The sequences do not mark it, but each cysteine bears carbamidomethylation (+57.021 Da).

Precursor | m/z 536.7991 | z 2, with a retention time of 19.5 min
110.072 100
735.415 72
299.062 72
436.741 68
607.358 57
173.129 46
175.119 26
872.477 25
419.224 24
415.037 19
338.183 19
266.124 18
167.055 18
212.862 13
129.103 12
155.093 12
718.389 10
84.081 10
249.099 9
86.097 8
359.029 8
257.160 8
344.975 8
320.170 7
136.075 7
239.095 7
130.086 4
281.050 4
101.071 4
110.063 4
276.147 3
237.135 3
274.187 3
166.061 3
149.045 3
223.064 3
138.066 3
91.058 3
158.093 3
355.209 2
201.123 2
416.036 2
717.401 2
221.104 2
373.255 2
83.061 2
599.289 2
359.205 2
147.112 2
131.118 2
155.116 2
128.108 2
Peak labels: {"y1": 175.119, "y2": 274.187, "y3": 373.255, "y5": 607.358, "y6": 735.415, "y7": 872.477, "y7++": 436.741, "b2": 201.123, "b3": 338.183, "y1-NH3": 158.093, "y2-NH3": 257.160, "y6-NH3": 718.389, "b3-H2O": 320.170, "a2": 173.129, "VH internal": 237.135, "HQ internal": 266.124, "Imm-Q": 101.071, "Imm-H": 110.072, "Imm-Y": 136.075}
Likeliest peptide: TVHQAYVVR
Confidence: 0.99
Also possible: none found
Modified residues: none | Chemical formula: C48H77N15O13 | Error: +1.0 ppm | Bond coverage: 6 of 8 | Neutral mass: 1071.584 Da | Residues the ladder does not order: T1-V2, A5-Y6

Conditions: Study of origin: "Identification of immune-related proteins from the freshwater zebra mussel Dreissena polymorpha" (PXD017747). The specimen is from Dreissena polymorpha. Proteolytic enzyme: trypsin. Note that the instrument was Q Exactive HF.